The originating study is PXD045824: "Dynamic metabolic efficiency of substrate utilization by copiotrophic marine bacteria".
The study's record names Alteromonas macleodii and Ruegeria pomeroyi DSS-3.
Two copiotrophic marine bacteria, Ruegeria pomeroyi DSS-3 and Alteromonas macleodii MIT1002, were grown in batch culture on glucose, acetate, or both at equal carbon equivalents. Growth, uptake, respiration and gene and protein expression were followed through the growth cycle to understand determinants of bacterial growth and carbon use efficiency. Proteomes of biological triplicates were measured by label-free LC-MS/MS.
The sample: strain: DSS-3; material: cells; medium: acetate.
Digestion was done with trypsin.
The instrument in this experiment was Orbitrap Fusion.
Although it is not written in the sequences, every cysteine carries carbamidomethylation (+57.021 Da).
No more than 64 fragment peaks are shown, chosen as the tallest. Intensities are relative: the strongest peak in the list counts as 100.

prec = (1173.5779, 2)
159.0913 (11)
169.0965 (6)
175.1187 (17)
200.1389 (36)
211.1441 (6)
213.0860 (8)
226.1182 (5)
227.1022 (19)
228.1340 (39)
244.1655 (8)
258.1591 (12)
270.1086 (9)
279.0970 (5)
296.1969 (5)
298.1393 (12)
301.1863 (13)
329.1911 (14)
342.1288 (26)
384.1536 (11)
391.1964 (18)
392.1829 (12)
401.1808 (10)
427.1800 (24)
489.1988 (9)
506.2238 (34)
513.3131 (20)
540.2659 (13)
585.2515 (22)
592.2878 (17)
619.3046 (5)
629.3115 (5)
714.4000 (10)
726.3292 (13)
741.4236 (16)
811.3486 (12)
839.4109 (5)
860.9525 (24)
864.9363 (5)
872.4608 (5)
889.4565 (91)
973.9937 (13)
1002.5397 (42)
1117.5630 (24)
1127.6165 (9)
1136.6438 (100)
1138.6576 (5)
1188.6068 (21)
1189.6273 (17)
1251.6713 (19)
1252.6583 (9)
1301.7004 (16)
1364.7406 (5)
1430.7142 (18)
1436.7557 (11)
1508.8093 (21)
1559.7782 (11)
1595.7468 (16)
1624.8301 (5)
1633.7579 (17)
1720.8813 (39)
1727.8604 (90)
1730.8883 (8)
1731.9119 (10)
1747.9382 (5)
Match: NLYDLPAEELADIPTVCGSLR, fairly confident
Modified residues: only the fixed ones | Mass error: -6.8 ppm | Share of listed intensity explained: 49% | Backbone bonds with an ion: 13 of 20 | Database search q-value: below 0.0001 | Protein: Glutamine synthetase (glnA, Q5LR37) | Taxon: Ruegeria pomeroyi | Neutral mass: 2345.141 Da
Fragment assignments:
ion	m/z
y1	175.12
y5	592.29
y8	889.46
y9	1002.54
y10	1117.56
y11	1188.61
y12	1301.70
y13	1430.71
y14	1559.78
y16	1727.86
b2	228.13
b3	391.20
b4	506.22
b5	619.30
b4-17	489.20
a2	200.14
internal-PA	169.10
internal-LP	211.14
internal-YD	279.10
internal-PAE	298.14
internal-LYD	392.18
internal-PAEE	427.18
internal-PAEEL	540.27
Probably co-isolated: WVDPEPDGSLDPQAVLDAIGPR/2 at m/z 1174.08, with y3 329.19, b3 401.18, y5 513.31, y7 741.42, y11 1136.64, y12 1251.67, y15 1508.81, y17 1720.88